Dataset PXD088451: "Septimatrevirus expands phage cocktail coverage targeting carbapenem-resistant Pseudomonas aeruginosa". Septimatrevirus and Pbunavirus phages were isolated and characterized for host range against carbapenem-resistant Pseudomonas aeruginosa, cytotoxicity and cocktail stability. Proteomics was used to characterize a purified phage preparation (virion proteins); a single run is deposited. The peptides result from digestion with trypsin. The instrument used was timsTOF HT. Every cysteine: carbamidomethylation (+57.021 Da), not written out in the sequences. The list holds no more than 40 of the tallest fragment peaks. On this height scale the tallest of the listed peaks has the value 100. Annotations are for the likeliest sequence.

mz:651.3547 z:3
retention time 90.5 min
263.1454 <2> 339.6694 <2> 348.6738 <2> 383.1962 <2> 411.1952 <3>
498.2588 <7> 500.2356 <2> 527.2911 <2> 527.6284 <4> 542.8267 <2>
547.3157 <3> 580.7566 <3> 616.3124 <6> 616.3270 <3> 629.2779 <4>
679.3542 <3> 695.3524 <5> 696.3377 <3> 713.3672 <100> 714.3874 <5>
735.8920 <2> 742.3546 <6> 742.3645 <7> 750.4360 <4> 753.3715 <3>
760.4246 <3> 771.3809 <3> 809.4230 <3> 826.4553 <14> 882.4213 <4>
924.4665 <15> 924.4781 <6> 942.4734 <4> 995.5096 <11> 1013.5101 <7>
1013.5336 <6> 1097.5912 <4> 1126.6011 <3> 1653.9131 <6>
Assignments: 348.6738 y6-17^2; 411.1952 int(PNAQ); 500.2356 int(EIEQ); 616.3124 y5; 696.3377 y6-17; 713.3672 y6; 742.3645 b6; 809.4230 y7-17; 826.4553 y7; 924.4665 b8-18; 942.4734 b8; 995.5096 b9-18; 1013.5101 b9; 1097.5912 y10; 1126.6011 b10
Sequences that fit: {"LEIEQEISALLPNAQQR": "probable, 90%"}
Modifications: none | Chemical formula: C84H142N24O29 | Precursor mass error: +2.5 ppm | Intensity explained: 66% | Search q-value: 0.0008 | Precursor neutral mass: 1951.042 Da